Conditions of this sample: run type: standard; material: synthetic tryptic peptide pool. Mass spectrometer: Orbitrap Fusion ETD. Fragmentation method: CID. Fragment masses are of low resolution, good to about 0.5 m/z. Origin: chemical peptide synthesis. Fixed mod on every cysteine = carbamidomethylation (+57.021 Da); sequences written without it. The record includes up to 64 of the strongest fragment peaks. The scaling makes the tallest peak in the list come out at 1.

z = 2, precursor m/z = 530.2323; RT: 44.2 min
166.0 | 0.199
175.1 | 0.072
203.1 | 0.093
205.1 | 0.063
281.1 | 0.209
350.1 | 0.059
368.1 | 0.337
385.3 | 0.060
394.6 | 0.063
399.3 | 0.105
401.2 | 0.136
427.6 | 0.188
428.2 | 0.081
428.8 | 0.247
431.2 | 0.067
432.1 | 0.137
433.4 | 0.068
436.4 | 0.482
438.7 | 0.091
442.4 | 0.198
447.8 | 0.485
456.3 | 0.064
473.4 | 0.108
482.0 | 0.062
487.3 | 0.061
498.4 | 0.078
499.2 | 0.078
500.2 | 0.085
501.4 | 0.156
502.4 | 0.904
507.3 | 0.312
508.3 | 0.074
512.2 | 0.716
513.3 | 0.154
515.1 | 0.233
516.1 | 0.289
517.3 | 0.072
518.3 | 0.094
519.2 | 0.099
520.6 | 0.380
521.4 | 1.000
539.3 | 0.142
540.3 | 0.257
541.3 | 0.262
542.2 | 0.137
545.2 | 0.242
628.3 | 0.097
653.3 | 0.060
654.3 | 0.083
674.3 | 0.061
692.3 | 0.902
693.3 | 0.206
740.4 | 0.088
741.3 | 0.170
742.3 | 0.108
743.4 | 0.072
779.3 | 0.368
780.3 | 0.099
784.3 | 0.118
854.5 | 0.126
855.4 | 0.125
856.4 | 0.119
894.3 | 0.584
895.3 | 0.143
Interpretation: DCRLFSDF (very strong)
Mods: only the fixed ones
Elemental formula: C46H66N12O15S
Share of listed intensity explained: 43%
Peptide ends: one end was not made by the enzyme
Peaks accounted for: y(1) 166.0 | y(2) 281.1 | y(3)-18 350.1 | y(3) 368.1 | b(3) 432.1 | b(7)^2 447.8 | y(4) 515.1 | a(4) 517.3 | p-18^2 521.4 | b(4) 545.2 | y(5) 628.3 | b(5)-18 674.3 | b(5) 692.3 | b(5) M+1 693.3 | b(6) 779.3 | b(6) M+1 780.3 | y(6) 784.3 | b(7) 894.3 | b(7) M+1 895.3